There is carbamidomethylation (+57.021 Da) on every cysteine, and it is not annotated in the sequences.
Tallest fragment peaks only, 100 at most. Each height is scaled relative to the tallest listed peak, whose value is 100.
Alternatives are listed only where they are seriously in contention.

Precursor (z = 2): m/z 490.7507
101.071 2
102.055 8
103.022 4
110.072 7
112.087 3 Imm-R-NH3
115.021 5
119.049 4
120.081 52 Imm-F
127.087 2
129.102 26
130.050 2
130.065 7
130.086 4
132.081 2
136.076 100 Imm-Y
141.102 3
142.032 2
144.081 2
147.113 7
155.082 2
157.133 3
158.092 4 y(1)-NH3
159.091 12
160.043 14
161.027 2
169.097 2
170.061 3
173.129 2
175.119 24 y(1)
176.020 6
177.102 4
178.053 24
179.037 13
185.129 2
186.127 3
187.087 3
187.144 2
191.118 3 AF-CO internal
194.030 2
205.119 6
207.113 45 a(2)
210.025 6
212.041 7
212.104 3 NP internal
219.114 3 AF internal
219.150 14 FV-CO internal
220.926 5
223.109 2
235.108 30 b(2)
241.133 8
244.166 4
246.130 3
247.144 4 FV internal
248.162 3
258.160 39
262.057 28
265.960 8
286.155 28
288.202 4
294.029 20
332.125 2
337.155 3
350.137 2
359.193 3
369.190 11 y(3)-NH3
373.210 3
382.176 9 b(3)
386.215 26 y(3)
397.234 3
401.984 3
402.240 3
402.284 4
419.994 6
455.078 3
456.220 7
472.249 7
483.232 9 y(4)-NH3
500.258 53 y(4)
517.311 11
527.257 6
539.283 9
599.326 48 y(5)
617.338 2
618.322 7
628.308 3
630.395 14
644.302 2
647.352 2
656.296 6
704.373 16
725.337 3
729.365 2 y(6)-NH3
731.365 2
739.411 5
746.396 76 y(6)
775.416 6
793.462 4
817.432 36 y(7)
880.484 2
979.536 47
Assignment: YAFVNPNR, probability 99%
Mods: none | Formula: C45H65N13O12 | Theoretical neutral mass: 979.4876 Da | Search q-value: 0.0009 | Order not shown by the fragments: P6-N7

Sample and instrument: Proteolytic enzyme: trypsin. Fragment m/z values are singly charged equivalents where a charge could be assigned, and as recorded otherwise.